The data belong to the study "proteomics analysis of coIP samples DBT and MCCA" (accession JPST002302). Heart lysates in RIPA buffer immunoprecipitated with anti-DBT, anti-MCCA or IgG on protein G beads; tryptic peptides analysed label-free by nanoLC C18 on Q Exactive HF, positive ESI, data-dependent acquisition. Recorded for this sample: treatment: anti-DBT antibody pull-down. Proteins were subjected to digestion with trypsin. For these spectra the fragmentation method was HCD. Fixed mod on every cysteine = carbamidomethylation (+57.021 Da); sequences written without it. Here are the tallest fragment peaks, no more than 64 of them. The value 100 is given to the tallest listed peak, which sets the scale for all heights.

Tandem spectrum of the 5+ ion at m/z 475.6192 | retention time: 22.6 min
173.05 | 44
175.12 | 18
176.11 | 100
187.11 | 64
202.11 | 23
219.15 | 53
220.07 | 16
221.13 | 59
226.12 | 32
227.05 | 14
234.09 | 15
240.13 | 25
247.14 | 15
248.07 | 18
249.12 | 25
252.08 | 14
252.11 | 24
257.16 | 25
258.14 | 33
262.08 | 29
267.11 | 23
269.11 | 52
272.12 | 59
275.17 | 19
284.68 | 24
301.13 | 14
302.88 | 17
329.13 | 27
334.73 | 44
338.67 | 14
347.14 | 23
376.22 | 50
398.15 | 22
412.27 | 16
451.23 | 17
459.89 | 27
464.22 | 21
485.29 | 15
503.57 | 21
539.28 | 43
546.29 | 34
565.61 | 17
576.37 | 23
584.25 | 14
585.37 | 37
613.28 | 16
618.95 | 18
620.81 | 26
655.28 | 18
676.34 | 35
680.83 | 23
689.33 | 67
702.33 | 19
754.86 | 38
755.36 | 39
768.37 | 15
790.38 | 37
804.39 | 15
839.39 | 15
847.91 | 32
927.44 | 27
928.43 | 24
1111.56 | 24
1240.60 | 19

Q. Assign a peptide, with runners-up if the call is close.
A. GDVFTCSVMHEALHNHYTQK
Probability correct: 99%
Other contenders: none

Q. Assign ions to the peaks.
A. {"y2 +QK": 275.17, "y3 +T": 376.22, "y4 +Y": 539.28, "y5 +H": 676.34, "y5(2+)": 338.67, "y5(3+)": 226.12, "y6 +N": 790.38, "y7 +H": 927.44, "y7(2+)": 464.22, "y9 +AL": 1111.56, "y10 +E": 1240.60, "y10(2+)": 620.81, "y11(2+) +H": 689.33, "y11(3+)": 459.89, "y12(2+) +M": 754.86, "y12(3+)": 503.57, "y13(2+) +V": 804.39, "y14(2+) +S": 847.91, "y14(3+)": 565.61, "y15(3+) +C": 618.95, "b2 +GD": 173.05, "b3 +V": 272.12, "y2-H2O": 257.16, "y2-NH3": 258.14, "y11-NH3(2+)": 680.83, "y14-NH3(2+)": 839.39, "internal SV": 187.11, "internal VF-CO": 219.15, "internal CS-CO": 220.07, "internal FT-CO": 221.13, "internal TC-CO": 234.09, "internal VF": 247.14, "internal CS": 248.07, "internal FT": 249.12, "internal HN": 252.11, "internal TC": 262.08, "internal HE": 267.11, "internal MH": 269.11, "internal HY": 301.13, "internal CSV-H2O": 329.13, "internal CSV": 347.14, "internal MHE": 398.15, "internal HEAL": 451.23, "y12(2+)+i": 755.36}

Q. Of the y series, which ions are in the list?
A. y2, y3, y4, y5, y6, y7, y9, y10, y11, y12, y13, y14 and y15.